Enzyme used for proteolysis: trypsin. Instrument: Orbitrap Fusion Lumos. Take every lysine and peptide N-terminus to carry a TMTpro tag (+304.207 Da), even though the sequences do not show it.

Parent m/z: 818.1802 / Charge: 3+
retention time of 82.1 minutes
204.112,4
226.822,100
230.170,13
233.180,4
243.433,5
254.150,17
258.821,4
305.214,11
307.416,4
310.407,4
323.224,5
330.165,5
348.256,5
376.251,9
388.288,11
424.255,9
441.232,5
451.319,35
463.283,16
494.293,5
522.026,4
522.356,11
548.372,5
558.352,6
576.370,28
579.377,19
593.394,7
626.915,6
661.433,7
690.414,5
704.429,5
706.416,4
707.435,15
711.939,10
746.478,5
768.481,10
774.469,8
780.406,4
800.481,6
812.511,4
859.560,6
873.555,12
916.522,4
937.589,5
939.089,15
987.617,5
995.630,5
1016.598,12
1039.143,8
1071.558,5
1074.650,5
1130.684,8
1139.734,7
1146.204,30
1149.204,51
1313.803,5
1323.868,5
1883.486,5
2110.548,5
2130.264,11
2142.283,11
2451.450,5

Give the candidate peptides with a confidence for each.
ASLPTIELALKQGAK, probability 0.99

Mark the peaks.
intact tag 305.214
a1 348.256
b1 376.251
int. PTIE 441.232
y1 451.319
b2 463.283
y2 522.356
a3 548.372
b3-H2O 558.352
b3 576.370
y3 579.377
y6(2+) 626.915
y4-NH3 690.414
y4 707.435
a5 746.478
b5 774.469
p-NH3(3+) 812.511
b11(2+) 873.555
b12(2+) 937.589
y12(2+) 939.089
y13(2+) 995.630
b7 1016.598
y14(2+) 1039.143
y5 1139.734
b10 1313.803
y7 1323.868

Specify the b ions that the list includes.
b1, b2, b3, b5, b7, b10, b11 and b12.

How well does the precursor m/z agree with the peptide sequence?
Error -2.4 ppm vs. calculated m/z 818.1822.